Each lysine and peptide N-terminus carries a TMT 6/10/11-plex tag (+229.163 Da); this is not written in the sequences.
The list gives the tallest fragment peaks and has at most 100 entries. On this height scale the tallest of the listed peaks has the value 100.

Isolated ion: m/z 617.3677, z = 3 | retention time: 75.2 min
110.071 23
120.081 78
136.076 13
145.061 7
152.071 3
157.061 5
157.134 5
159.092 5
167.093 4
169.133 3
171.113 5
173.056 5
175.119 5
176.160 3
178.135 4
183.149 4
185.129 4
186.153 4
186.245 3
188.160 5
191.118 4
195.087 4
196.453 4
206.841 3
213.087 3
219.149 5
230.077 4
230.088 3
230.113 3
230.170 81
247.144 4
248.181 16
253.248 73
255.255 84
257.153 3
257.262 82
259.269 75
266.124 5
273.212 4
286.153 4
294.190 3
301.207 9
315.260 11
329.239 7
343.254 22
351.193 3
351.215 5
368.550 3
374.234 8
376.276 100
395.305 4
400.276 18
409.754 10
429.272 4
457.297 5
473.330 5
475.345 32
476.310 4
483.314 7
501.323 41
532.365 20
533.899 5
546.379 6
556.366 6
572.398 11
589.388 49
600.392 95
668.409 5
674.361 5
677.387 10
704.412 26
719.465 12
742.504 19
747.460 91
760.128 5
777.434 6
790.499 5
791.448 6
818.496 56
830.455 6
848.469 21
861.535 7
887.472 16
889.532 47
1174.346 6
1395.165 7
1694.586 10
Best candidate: IGTVFAALGSDGGVK (very high)
PTMs: only the fixed ones
Calculated monoisotopic mass: 1849.0715 Da
Precursor error: +5.3 ppm
Explained intensity: 59%
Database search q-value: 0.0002
Protein match: DUF3700 domain-containing protein (KIW84_056873, A0A9D4X0M3)
Position in protein: 144-158
Species: Pisum sativum
Order taken from the database: none
Explained peaks: y1 at 376.276; b4 at 600.392; b5 at 747.460; whole tag at 230.170; F immonium at 120.081; b6 at 818.496; y4 at 589.388; b7 at 889.532; b3 at 501.323; y2 at 475.345; y5 at 704.412; b1 at 343.254; y7 at 848.469; y3 at 532.365; b2 at 400.276; a5 at 719.465; a4 at 572.398; a1 at 315.260; a7 at 861.535; GS internal at 145.061; b3-H2O at 483.314; y6 at 791.448; y7-H2O at 830.455; a6 at 790.499; VF-CO internal at 219.149; DG internal at 173.056; AL-CO internal at 157.134; LG internal at 171.113; a3 at 473.330; DGG internal at 230.077; VF internal at 247.144; AL internal at 185.129

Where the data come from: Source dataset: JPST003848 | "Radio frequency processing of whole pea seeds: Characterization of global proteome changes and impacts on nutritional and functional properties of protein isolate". Organism: Lathyrus oleraceus subsp. oleraceus. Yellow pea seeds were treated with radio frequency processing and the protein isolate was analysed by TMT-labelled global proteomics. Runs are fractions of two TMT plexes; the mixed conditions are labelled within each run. The protease used was trypsin. Acquired on Q Exactive.